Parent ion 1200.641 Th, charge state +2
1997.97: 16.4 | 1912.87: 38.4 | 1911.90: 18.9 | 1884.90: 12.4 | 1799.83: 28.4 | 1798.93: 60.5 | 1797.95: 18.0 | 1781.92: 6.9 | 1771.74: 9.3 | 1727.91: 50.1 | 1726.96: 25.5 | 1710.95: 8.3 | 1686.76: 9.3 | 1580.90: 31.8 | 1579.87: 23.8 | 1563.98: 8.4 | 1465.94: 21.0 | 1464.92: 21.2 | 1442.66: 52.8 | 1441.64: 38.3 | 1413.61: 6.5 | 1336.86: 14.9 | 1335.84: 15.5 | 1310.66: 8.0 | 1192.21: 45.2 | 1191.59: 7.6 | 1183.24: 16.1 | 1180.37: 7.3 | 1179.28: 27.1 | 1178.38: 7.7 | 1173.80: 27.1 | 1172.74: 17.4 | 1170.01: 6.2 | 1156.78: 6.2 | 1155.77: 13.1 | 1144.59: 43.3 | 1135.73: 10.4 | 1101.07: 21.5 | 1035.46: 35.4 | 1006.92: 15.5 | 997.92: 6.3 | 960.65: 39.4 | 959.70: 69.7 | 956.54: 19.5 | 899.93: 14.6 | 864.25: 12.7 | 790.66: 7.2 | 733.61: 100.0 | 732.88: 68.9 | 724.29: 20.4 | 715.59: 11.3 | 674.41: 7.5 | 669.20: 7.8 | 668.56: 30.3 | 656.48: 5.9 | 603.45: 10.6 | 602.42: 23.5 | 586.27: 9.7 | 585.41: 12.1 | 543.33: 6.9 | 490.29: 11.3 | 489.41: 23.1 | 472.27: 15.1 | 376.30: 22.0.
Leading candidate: [Acetyl]-ASMGTLAFDEYGRPFLIIK[TMT6plex] (confidence 99%)
Mods: acetylation on the N-terminus and a TMT 6/10/11-plex tag on K19
Molecular formula: C109[13C]4H175N24[15N]O30S
Calculated mass: 2399.2762 Da
Share of listed intensity explained: 58%
Cleavages seen: 14 of 18
Species: Homo sapiens
Order not shown by the fragments: S2-M3, T5-L6, G12-R13, P14-F15
Identified fragments: 376.30 -> y1 | 472.27 -> b5-H2O or y2-NH3 | 489.41 -> y2 | 585.41 -> y3-NH3 or b6-H2O | 602.42 -> y3 | 656.48 -> b7-H2O | 668.56 -> y9^2+ | 674.41 -> b7 | 715.59 -> y4 | 732.88 -> y10^2+ | 790.66 -> y11^2+ | 864.25 -> y12^2+ | 899.93 -> b16^2+ or y13^2+ | 956.54 -> b17^2+ or y14^2+ | 959.70 -> y6 | 960.65 -> y6 isotope | 1006.92 -> y15^2+ | 1035.46 -> y16^2+ | 1144.59 -> y18^2+ | 1155.77 -> y8-NH3 | 1156.78 -> y8-NH3 isotope | 1172.74 -> y8 | 1191.59 -> parent-H2O^2+ | 1335.84 -> y9 | 1336.86 -> y9 isotope | 1413.61 -> a13 | 1441.64 -> b13 | 1464.92 -> y10 | 1465.94 -> y10 isotope | 1579.87 -> y11 | 1726.96 -> y12 | 1781.92 -> b16-NH3 | 1797.95 -> y13 | 1798.93 -> b16 | 1799.83 -> b16 isotope | 1911.90 -> b17

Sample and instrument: The sample analysed here came from Homo sapiens. Protease: trypsin. For these measurements the instrument was Orbitrap Fusion Lumos and fragmentation was done by CID. Fragment masses are of low resolution, good to about 0.5 m/z.